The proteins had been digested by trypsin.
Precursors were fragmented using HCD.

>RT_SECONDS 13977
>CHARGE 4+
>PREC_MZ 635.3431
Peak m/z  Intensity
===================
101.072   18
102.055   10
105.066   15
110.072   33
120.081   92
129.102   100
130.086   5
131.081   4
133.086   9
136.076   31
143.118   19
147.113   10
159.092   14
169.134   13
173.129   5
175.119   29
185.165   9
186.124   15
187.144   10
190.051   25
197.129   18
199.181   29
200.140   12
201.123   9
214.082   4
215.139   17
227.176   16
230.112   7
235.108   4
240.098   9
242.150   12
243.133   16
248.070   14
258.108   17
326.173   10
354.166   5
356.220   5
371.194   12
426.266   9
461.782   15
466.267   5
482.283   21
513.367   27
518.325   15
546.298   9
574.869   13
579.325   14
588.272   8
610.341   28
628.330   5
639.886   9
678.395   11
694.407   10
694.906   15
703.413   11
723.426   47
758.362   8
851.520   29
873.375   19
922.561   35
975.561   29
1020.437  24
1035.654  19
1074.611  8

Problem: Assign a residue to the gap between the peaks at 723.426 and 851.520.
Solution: They sit 128.094 apart, and that matches lysine (K) (residue mass 128.095).

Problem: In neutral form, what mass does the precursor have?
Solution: First m/z − 1.00728, then × 4: 2537.343 Da.

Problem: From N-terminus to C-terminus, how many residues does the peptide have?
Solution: The peptide has 22 residues.

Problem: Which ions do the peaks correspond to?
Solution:
y_1: 175.119
y_4: 482.283
y_5: 610.341
y_6: 723.426
y_7: 851.520
y_7^2: 426.266
y_8: 922.561
y_8^2: 461.782
y_9: 1035.654
y_9^2: 518.325
y_10^2: 574.869
y_12^2: 703.413
b_2: 248.070
b_8: 873.375
b_9: 1020.437
y_12-H2O^2: 694.407
y_12-NH3^2: 694.906
internal PV-CO: 169.134
internal GK: 186.124
internal PV: 197.129
internal LL-CO: 199.181
internal AK: 200.140
internal EL-CO: 215.139
internal LL: 227.176
internal QE-CO: 230.112
internal QE-H2O: 240.098
internal IQ: 242.150
internal EL: 243.133
internal QE: 258.108
internal PVE: 326.173
internal ELL: 356.220
internal IQE: 371.194
immonium Q: 101.072
immonium E: 102.055
immonium H: 110.072
immonium F: 120.081

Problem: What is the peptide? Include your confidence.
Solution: SC[+57.0215]GKPVEDFIQELLAKLQGLHR, 0.99